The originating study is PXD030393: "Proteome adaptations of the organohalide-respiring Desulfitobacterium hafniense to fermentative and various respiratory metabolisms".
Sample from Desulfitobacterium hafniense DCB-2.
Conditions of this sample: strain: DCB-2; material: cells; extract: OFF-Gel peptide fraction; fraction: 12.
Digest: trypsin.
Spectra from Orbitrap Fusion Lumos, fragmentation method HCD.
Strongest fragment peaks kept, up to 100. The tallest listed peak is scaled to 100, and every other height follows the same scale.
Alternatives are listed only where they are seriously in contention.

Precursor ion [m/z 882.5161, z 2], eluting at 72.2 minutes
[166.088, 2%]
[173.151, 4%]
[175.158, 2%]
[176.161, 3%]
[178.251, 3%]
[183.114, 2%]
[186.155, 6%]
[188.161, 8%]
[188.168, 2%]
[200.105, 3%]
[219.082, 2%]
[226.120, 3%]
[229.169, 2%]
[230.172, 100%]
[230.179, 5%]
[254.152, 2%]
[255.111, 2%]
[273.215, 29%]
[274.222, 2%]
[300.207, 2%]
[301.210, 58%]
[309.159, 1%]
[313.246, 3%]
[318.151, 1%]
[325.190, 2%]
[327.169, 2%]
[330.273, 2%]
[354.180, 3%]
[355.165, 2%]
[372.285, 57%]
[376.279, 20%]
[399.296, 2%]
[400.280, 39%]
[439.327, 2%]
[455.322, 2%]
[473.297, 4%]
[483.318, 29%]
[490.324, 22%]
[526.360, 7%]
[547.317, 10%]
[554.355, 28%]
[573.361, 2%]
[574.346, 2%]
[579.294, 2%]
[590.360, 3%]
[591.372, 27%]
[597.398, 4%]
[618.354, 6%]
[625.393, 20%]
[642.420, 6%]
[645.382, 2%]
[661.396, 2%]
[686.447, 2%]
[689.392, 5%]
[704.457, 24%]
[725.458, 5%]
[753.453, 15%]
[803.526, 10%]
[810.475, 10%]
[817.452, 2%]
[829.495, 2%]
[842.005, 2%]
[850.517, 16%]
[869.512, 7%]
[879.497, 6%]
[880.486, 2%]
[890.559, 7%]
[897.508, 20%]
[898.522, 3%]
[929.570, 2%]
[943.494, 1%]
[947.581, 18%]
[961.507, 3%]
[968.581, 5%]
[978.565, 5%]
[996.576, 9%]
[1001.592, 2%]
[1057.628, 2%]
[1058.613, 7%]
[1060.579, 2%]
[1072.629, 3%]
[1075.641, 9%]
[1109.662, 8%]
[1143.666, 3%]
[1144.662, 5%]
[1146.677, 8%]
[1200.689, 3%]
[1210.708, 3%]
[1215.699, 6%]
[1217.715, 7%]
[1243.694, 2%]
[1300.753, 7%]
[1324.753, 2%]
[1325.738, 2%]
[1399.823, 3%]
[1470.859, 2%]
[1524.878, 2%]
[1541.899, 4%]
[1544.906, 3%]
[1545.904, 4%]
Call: (tmt)-AVM(ox)AAQGSVLTNK(tmt) 99%
Formula: C70[13C]8H136N18[15N]2O23S; Calculated mass: 1763.0017 Da; Precursor error: +9.0 ppm; Share of listed intensity explained: 80%; Bonds covered: 12 of 12; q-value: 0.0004; Order taken from the database: none
Labelled peaks: internal-AQ = 200.105; internal-M(ox)A = 219.082; tag ion = 230.172; a1 = 273.215; b1 = 301.210; internal-VM(ox)A = 318.151; a2 = 372.285; y1 = 376.279; b2 = 400.280; y2-NH3 = 473.297; b3-CH4SO = 483.318; y2 = 490.324; b3 = 547.317; b4-CH4SO = 554.355; y3-H2O = 573.361; y3-NH3 = 574.346; a4 = 590.360; y3 = 591.372; b4 = 618.354; b5-CH4SO = 625.393; a5 = 661.396; y4-H2O = 686.447; b5 = 689.392; y4 = 704.457; b6-CH4SO = 753.453; y5 = 803.526; b7-CH4SO = 810.475; b6 = 817.452; parent-CH4SO(2+) = 850.517; y6 = 890.559; b8-CH4SO = 897.508; y7-H2O = 929.570; b8-H2O = 943.494; y7 = 947.581; b8 = 961.507; b9-CH4SO = 996.576; y8-H2O = 1057.628; y8-NH3 = 1058.613; b9 = 1060.579; y8 = 1075.641; b10-CH4SO = 1109.662; y9 = 1146.677; y10-NH3 = 1200.689; b11-CH4SO = 1210.708; y10 = 1217.715; y11-CH4SO = 1300.753; b12-CH4SO = 1324.753; y12-CH4SO = 1399.823